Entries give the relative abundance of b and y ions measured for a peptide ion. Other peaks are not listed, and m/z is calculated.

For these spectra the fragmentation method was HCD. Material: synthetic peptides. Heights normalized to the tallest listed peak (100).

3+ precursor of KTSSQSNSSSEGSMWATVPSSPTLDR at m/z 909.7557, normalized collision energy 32
(159.095, 18%) b3^2
(175.119, 14%) y1
(436.727, 9%) y8^2
(486.261, 1%) y9^2
(532.273, 2%) b5
(601.330, 6%) y5
(619.305, 1%) b6
(634.273, 2%) b13^2
(688.362, 5%) y6
(733.348, 2%) b7
(775.394, 6%) y7
(792.833, 3%) b15^2
(820.380, 2%) b8
(828.352, 5%) b16^2
(872.447, 100%) y8
(907.412, 2%) b9
(971.516, 7%) y9
(994.444, 2%) b10
(1072.563, 13%) y10
(1123.486, 2%) b11
(1143.600, 9%) y11
(1267.540, 5%) b13
(1329.680, 2%) y12
(1398.580, 10%) b14

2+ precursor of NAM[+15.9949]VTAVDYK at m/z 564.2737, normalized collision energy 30
(147.113, 17%) y1
(186.087, 33%) b2
(310.176, 85%) y2
(333.123, 62%) b3
(398.216, 1%) y7^2
(425.203, 31%) y3
(432.191, 8%) b4
(471.734, 15%) y8^2
(507.252, 8%) y9^2
(524.271, 20%) y4
(533.239, 4%) b5
(595.309, 30%) y5
(604.276, 3%) b6
(696.356, 100%) y6
(703.344, 2%) b7
(795.425, 75%) y7
(942.460, 36%) y8
(1013.497, 2%) y9

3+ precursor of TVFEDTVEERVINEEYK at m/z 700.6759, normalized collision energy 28
(147.113, 3%) y1
(201.123, 19%) b2
(310.176, 7%) y2
(348.192, 1%) b3
(439.219, 1%) y3
(590.304, 2%) y9^2
(654.825, 3%) y10^2
(682.304, 2%) y5
(704.359, 2%) y11^2
(754.883, 7%) y12^2
(812.397, 21%) y13^2
(876.918, 20%) y14^2
(950.452, 100%) y15^2
(999.986, 2%) y16^2